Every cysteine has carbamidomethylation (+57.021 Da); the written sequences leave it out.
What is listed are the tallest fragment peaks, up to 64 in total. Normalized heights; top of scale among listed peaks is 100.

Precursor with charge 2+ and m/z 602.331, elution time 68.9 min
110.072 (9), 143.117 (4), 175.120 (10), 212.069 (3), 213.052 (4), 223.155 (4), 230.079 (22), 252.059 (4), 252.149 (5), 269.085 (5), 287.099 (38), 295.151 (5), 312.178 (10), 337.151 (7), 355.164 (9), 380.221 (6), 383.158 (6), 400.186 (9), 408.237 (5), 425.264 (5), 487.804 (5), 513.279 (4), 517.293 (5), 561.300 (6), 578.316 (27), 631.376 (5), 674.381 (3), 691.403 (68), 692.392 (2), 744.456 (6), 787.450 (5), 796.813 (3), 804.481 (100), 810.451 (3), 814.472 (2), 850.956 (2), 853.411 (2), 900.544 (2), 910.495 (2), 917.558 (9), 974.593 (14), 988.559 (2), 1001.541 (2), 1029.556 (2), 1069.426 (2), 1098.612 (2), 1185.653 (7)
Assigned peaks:
ion	m/z
y1 +R	175.120
y2 +H	312.178
y3 +I	425.264
y4 +H[Oxidation]	578.316
y5 +L	691.403
y6 +L	804.481
y7 +L	917.558
y8 +G	974.593
y8^2	487.804
b2 +DN	230.079
b3 +G	287.099
b4 +L	400.186
b9	1029.556
y2-NH3	295.151
y3-NH3	408.237
y4-NH3	561.300
y5-NH3	674.381
y6-NH3	787.450
y7-NH3	900.544
b2-H2O	212.069
b2-NH3	213.052
b3-H2O	269.085
b4-NH3	383.158
internal LH[Oxidation]IH	517.293
immonium H	110.072
Assignment: DNGLLLH[Oxidation]IHR (90%)
Formula: C52H86N18O15; Monoisotopic mass: 1202.6520 Da; Intensity explained: 82%; Bonds covered: 8 of 9; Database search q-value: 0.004; Species: Arabidopsis thaliana; Order not fixed by the main ion series: D1-N2

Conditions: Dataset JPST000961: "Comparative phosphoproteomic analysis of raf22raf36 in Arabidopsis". Taxonomy: Arabidopsis thaliana. Proteolysis was carried out with trypsin. Note that the instrument was TripleTOF 5600.